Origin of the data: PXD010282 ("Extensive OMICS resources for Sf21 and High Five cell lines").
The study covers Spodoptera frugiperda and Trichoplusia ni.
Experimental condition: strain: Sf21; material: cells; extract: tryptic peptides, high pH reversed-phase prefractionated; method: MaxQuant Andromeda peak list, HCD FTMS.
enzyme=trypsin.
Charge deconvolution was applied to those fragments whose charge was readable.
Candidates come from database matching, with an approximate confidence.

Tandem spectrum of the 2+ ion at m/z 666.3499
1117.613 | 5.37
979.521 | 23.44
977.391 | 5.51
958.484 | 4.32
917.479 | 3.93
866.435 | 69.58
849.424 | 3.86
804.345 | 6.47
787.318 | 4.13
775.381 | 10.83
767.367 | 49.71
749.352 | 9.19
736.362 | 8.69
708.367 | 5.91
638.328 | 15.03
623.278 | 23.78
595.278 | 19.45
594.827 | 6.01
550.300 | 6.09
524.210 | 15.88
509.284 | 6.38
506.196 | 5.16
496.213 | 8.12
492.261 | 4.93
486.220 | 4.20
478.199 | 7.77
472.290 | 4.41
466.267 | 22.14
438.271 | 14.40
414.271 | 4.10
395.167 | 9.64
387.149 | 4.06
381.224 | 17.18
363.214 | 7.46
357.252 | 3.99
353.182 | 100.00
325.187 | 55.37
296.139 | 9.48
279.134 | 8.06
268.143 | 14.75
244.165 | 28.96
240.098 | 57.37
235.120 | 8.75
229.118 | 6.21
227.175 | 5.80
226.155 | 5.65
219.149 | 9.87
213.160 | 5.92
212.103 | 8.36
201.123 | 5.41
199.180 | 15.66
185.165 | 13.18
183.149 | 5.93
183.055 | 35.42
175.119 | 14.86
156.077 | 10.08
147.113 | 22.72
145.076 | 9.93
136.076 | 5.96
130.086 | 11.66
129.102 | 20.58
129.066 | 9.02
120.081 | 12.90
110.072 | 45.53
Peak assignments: y1 at 147.113, y2 at 244.165, y3 at 381.224, y4 at 509.284, y5 at 638.328, y6 at 767.367, y7 at 866.435, y8 at 979.521, b2 at 240.098, b3 at 353.182, b4 at 466.267, y1-H2O at 129.102, y1-NH3 at 130.086, y2-H2O at 226.155, y3-H2O at 363.214, y4-NH3 at 492.261, y6-H2O at 749.352, a2 at 212.103, a3 at 325.187, a4 at 438.271, internal-IV-CO at 185.165, internal-II-CO at 199.180, internal-VE-CO at 201.123, internal-IV at 213.160, internal-II at 227.175, internal-VE at 229.118, internal-HP at 235.120, internal-EEQ at 387.149, internal-EQH at 395.167, internal-VEEQ at 486.220, internal-EEQH at 524.210, imm(H) at 110.072
Peptide: (-17.03)-QQIIVEEQHPK (confidence 0.99)
PTMs: cyclisation to pyroglutamate on the N-terminus | Formula: C59H94N16O19 | Precursor error: -2.2 ppm | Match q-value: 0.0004 | From protein: Erythroid differentiation-related factor 1 (LOC118270319, A0A9R0D6K7) | Location: 620-630 | Protein's organism: Spodoptera frugiperda | Order not shown by the fragments: Q1-Q2